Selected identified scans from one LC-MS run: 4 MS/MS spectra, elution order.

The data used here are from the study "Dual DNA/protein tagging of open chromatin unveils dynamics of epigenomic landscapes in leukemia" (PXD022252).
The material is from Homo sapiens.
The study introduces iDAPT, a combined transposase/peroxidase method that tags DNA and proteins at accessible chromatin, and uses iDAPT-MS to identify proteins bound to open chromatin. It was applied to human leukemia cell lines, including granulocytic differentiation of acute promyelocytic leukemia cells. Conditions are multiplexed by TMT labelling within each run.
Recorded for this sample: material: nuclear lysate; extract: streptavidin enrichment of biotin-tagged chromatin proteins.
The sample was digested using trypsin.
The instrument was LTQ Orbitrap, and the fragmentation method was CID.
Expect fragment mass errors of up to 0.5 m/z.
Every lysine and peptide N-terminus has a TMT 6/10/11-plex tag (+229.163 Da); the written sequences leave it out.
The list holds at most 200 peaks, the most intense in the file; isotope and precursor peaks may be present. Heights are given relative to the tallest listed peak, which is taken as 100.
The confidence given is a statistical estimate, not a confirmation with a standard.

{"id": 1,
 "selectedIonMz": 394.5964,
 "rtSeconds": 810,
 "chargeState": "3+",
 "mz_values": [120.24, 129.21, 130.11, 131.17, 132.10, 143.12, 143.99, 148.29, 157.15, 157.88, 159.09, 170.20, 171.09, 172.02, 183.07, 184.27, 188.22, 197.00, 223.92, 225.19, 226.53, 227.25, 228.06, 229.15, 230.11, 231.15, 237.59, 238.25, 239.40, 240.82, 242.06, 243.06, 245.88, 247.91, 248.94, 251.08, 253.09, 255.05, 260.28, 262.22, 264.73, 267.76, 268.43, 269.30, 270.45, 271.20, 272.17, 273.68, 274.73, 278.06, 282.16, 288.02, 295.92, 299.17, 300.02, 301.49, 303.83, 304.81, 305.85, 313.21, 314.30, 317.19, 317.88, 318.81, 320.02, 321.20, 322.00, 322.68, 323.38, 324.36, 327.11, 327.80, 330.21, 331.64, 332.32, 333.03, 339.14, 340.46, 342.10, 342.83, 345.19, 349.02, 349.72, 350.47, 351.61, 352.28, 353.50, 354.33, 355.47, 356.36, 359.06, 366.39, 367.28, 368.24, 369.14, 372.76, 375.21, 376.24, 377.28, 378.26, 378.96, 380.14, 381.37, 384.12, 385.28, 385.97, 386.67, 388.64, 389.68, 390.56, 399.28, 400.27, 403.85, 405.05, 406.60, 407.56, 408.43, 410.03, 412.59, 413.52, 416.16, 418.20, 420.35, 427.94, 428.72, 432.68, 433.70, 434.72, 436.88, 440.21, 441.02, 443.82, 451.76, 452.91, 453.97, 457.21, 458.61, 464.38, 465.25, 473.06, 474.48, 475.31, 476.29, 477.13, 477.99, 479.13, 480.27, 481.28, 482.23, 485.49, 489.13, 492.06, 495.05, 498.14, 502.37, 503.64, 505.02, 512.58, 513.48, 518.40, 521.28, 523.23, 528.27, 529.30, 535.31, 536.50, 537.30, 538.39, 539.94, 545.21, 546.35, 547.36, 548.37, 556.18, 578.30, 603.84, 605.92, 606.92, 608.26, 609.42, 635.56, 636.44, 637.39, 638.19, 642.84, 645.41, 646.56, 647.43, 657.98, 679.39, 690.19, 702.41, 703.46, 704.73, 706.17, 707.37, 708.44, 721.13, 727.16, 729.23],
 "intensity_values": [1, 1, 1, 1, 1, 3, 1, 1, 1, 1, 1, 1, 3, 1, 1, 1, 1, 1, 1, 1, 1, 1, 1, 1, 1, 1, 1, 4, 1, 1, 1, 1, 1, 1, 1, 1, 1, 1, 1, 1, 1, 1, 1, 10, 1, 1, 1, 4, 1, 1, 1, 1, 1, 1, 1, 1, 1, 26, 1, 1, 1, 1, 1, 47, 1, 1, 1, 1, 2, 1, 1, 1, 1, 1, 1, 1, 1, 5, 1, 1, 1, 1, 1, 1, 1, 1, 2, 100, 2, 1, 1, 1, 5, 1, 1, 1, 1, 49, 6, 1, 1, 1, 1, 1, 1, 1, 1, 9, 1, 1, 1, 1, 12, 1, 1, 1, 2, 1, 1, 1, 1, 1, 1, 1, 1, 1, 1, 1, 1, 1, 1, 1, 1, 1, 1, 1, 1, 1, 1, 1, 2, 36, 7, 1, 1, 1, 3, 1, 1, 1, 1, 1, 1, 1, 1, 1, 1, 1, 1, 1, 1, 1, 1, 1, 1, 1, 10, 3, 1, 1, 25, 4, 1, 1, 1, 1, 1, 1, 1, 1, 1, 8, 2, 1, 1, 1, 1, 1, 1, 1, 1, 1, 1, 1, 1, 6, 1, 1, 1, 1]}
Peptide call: GVLHAVK
Certainty: 85%
Competing matches: something else 15%
Mods: only the fixed ones | Taxon: Saccharomyces cerevisiae
Ions assigned:
  238.25 y2++
  273.68 y3++
  318.81 b4++
  354.33 b5++
  376.24 y1
  377.28 y1 isotope
  388.64 precursor-H2O+++
  403.85 b6++
  475.31 y2
  476.29 y2 isotope
  546.35 y3
  547.36 y3 isotope
  636.44 b4
  637.39 b4 isotope
  707.37 b5
  708.44 b5 isotope

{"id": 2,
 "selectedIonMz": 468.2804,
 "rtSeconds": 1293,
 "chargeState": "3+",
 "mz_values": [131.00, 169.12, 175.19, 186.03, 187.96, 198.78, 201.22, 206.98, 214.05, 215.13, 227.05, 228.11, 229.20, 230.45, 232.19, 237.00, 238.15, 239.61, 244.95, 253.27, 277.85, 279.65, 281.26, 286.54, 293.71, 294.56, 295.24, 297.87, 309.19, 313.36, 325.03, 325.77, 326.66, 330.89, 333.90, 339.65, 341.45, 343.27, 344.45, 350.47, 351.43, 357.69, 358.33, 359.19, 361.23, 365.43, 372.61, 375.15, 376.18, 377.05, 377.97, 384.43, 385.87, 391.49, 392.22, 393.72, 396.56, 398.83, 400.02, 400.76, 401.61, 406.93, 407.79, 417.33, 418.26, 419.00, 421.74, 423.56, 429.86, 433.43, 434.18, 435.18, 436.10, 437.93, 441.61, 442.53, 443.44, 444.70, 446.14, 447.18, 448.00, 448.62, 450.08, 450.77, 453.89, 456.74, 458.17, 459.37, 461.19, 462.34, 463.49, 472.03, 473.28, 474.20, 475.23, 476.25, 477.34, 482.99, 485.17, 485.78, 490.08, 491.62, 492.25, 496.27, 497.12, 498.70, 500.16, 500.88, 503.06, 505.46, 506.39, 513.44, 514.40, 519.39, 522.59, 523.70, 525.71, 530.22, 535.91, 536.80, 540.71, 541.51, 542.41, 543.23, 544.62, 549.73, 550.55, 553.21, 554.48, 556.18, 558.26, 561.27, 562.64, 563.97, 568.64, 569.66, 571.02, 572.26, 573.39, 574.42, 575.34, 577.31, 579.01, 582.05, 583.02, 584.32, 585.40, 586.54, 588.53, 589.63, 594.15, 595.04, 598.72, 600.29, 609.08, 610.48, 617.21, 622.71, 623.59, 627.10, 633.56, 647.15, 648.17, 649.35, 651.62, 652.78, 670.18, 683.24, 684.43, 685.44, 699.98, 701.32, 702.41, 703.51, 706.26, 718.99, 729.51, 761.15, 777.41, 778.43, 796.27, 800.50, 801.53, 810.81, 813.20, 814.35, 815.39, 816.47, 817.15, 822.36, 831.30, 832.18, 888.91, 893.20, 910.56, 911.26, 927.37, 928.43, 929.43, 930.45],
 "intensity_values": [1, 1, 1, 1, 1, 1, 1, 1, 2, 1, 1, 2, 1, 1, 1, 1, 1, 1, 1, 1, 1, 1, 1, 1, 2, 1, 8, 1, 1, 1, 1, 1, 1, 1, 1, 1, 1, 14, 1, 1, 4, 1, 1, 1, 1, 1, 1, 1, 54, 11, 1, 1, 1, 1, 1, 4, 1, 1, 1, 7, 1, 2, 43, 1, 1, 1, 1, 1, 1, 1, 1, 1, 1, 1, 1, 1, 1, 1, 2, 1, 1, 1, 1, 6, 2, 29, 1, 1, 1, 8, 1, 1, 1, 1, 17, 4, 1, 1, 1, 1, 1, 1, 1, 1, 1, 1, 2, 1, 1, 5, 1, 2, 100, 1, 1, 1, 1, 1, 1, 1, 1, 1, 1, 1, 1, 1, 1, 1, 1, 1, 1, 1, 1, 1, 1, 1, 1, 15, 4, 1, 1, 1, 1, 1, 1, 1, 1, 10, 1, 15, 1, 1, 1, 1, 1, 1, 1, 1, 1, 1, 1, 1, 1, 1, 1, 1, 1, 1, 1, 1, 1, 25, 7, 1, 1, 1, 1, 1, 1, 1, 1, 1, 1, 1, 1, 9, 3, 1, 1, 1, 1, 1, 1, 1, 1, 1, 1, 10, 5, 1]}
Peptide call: QVEDLNVK
Certainty: 98%
Mods: only the fixed ones | Taxon: Homo sapiens
Ions assigned:
  293.71 b3++
  295.24 y3++
  376.18 y1
  377.05 y1 isotope
  407.79 b5++
  462.34 precursor-H2O+++
  475.23 y2
  476.25 y2 isotope
  505.46 b7-H2O++
  514.40 b7++
  572.26 y3-NH3
  573.39 y3-NH3 isotope
  701.32 b4
  814.35 b5
  815.39 b5 isotope
  928.43 b6

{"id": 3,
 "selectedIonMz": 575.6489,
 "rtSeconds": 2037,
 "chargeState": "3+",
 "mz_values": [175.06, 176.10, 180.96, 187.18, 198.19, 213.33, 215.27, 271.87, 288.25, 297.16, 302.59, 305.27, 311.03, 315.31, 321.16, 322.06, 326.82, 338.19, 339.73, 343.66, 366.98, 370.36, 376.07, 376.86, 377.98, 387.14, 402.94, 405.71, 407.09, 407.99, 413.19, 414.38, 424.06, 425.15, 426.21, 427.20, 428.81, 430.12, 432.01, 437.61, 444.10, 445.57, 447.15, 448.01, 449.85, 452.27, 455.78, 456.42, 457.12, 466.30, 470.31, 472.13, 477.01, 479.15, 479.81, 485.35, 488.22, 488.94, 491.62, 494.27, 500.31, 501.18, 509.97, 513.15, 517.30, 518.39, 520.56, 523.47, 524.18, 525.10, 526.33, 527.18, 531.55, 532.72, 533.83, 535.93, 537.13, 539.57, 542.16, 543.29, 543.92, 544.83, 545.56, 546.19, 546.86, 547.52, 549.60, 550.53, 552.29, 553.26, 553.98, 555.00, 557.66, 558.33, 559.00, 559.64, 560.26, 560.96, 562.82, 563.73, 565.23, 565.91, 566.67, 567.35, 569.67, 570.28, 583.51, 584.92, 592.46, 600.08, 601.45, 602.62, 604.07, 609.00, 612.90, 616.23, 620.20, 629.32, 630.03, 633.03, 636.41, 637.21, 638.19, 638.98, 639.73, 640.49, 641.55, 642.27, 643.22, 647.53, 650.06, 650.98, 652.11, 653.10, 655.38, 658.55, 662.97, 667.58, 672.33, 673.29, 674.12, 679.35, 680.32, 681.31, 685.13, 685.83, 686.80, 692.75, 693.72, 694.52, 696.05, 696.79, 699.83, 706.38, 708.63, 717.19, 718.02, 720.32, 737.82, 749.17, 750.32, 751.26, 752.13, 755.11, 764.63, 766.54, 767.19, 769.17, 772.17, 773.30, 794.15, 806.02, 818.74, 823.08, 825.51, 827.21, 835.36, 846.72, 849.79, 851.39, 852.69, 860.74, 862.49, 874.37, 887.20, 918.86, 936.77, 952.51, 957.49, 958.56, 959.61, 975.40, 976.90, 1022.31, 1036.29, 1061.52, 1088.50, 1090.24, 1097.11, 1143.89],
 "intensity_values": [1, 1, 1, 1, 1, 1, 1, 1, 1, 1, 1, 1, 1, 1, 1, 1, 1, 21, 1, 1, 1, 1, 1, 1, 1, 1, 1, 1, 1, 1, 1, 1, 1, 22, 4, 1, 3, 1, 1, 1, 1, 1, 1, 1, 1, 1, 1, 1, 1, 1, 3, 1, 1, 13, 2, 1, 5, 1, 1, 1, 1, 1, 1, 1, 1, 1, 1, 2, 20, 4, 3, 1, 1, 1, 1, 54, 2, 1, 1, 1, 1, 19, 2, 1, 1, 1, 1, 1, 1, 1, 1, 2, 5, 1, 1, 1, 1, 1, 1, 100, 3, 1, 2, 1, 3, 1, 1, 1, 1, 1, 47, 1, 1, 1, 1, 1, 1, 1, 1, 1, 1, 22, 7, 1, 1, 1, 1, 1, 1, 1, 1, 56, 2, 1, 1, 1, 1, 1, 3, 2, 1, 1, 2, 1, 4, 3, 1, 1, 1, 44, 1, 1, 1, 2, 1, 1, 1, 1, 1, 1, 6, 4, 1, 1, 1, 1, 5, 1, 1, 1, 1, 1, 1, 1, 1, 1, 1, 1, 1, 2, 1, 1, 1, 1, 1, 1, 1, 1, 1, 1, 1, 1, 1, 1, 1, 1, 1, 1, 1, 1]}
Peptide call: AEAQGSTTLLVSYR
Certainty: 90%
Mods: only the fixed ones | Taxon: Homo sapiens
Ions assigned:
  338.19 y2
  425.15 y3
  428.81 b7-H2O++
  479.15 b8-H2O++
  488.22 b8++
  524.18 y4
  525.10 y4 isotope
  535.93 b9-H2O++
  544.83 b9++
  569.67 precursor-H2O+++
  601.45 b10++
  637.21 y5
  638.19 y5 isotope
  650.98 b11++
  694.52 b12++
  750.32 y6
  751.26 y6 isotope
  851.39 y7

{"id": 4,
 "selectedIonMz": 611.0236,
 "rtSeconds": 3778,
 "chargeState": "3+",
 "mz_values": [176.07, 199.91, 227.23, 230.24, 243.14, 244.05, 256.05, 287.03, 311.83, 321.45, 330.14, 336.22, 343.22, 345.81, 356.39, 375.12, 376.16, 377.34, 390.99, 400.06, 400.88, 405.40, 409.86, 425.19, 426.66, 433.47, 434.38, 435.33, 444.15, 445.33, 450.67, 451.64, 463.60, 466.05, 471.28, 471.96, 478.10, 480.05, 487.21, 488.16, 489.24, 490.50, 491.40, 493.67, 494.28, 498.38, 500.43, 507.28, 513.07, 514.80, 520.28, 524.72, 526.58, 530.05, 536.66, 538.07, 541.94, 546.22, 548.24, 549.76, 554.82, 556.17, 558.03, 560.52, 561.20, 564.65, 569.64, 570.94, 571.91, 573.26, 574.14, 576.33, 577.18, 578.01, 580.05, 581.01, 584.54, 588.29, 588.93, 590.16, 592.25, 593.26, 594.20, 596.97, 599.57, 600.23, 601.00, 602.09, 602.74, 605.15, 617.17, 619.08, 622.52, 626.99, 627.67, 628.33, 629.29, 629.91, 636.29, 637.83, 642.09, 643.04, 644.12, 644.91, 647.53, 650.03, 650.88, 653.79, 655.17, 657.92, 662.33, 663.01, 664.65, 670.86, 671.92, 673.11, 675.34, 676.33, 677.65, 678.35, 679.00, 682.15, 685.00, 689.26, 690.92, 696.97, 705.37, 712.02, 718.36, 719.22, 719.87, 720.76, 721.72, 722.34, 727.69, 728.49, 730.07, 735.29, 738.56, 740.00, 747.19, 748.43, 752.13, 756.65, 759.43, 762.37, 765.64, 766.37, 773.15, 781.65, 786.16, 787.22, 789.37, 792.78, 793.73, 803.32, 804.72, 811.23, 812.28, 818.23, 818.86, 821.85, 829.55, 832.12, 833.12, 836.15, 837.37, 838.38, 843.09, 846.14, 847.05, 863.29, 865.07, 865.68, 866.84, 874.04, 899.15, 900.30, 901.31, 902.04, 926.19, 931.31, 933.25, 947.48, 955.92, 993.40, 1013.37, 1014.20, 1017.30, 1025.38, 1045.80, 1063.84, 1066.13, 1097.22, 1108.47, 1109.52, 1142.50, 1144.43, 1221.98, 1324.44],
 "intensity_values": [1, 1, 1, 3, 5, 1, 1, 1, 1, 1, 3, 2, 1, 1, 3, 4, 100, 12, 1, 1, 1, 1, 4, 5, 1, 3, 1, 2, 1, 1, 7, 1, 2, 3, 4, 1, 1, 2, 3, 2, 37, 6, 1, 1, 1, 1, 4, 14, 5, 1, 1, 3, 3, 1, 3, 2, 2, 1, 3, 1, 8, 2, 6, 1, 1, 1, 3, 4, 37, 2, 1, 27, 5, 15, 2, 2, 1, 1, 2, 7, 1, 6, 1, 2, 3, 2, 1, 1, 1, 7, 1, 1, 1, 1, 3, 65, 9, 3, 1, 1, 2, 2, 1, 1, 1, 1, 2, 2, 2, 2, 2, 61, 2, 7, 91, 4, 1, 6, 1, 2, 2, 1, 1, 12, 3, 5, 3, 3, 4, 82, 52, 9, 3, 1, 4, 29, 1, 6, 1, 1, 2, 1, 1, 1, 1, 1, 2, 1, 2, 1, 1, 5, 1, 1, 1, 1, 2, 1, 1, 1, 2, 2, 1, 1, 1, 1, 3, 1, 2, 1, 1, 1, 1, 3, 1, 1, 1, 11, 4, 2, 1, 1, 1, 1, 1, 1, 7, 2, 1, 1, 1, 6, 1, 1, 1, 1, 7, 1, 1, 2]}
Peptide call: QEDNAIIEISLK
Certainty: 98%
Mods: only the fixed ones | Taxon: Homo sapiens
Ions assigned:
  330.14 a1
  376.16 y1
  377.34 y1 isotope
  450.67 b6++
  471.28 y2-H2O
  487.21 b2
  489.24 y2
  507.28 b7++
  571.91 b8++
  576.33 y3
  577.18 y3 isotope
  628.33 b9++
  663.01 b10-H2O++
  671.92 b10++
  689.26 y4
  719.22 b11-H2O++
  728.49 b11++ or y11-H2O++
  787.22 b5
  900.30 b6
  901.31 b6 isotope
  1013.37 b7
  1014.20 b7 isotope
  1142.50 b8